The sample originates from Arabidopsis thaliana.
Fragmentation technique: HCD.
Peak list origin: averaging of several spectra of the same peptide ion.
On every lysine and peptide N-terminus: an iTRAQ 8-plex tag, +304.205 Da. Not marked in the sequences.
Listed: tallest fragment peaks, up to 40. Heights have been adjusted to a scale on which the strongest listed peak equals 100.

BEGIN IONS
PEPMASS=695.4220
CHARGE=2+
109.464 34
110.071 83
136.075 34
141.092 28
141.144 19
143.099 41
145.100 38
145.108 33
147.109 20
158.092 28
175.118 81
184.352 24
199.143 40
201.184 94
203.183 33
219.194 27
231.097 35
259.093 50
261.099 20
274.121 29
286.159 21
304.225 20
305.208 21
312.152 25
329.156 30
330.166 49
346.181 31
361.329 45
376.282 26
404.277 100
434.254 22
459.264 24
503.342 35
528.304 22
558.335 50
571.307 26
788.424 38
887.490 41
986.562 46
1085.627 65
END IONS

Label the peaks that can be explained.
y1 +R at 175.118; y4 +GGG at 346.181; y5 +L at 459.264; y6 +V at 558.335; y8 +TE at 788.424; y9 +V at 887.490; y10 +V at 986.562; b1 +V at 404.277; b2 +V at 503.342; y1-NH3 at 158.092; y4-NH3 at 329.156; a1 at 376.282; VTE-H2O internal at 312.152; VTE internal at 330.166; tag ion at 305.208

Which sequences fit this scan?
  VVVTEVLGGGR: near certain

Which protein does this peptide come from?
Ribonuclease TUDOR 1 (TSN1, Q8VZG7), residues 739 to 749 (other genes whose proteins hold it: 1).

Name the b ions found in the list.
b1 and b2.

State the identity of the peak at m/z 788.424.
What appears at m/z 788.424 is y8, namely the last 8 residues (TEVLGGGR), charge 1+.

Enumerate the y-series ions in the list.
y1, y4, y5, y6, y8, y9 and y10.